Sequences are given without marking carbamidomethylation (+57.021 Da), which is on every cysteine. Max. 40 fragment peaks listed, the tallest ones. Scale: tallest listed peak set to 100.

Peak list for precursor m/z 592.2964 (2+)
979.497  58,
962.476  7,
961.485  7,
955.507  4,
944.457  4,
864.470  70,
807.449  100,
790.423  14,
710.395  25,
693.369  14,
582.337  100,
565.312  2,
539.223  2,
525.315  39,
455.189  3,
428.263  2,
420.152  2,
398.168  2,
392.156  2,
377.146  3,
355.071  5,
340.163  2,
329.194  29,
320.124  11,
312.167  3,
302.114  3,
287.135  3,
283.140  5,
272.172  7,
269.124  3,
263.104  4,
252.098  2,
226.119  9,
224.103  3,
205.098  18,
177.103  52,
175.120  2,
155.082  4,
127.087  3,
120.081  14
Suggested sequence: GFDGPQGPVGPR
Match probability: 99%
Competing matches: nothing close
Mods: none; Elemental formula: C52H78N16O16; Share of listed intensity explained: 95%; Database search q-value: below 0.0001; Species: Trichoplusia ni; Order not fixed by the main ion series: G1-F2
Fragment annotation:
979.497  58 = y10,
962.476  7 = y10-NH3,
961.485  7 = y10-H2O,
955.507  4 = unknown,
944.457  4 = unknown,
864.470  70 = y9,
807.449  100 = y8,
790.423  14 = y8-NH3,
710.395  25 = y7,
693.369  14 = y7-NH3,
582.337  100 = y6,
565.312  2 = y6-NH3,
539.223  2 = unknown,
525.315  39 = y5,
455.189  3 = unknown,
428.263  2 = y4,
420.152  2 = unknown,
398.168  2 = internal-DGPQ,
392.156  2 = unknown,
377.146  3 = b4,
355.071  5 = unknown,
340.163  2 = internal-GPQG,
329.194  29 = y3,
320.124  11 = b3,
312.167  3 = y3-NH3,
302.114  3 = b3-H2O,
287.135  3 = unknown,
283.140  5 = internal-GPQ,
272.172  7 = y2,
269.124  3 = unknown,
263.104  4 = internal-FD,
252.098  2 = unknown,
226.119  9 = internal-PQ,
224.103  3 = unknown,
205.098  18 = b2,
177.103  52 = a2,
175.120  2 = y1,
155.082  4 = internal-GP,
127.087  3 = internal-GP-CO,
120.081  14 = F immonium

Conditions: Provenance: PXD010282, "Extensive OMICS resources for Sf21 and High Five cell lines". Species listed for the study: Spodoptera frugiperda and Trichoplusia ni. Experimental condition: strain: High Five; material: cells; extract: tryptic peptides, high pH reversed-phase prefractionated; method: MaxQuant Andromeda peak list, HCD FTMS. The digest was prepared with trypsin. The peak lists were processed by MaxQuant, which moves fragments of known charge to their 1+ m/z.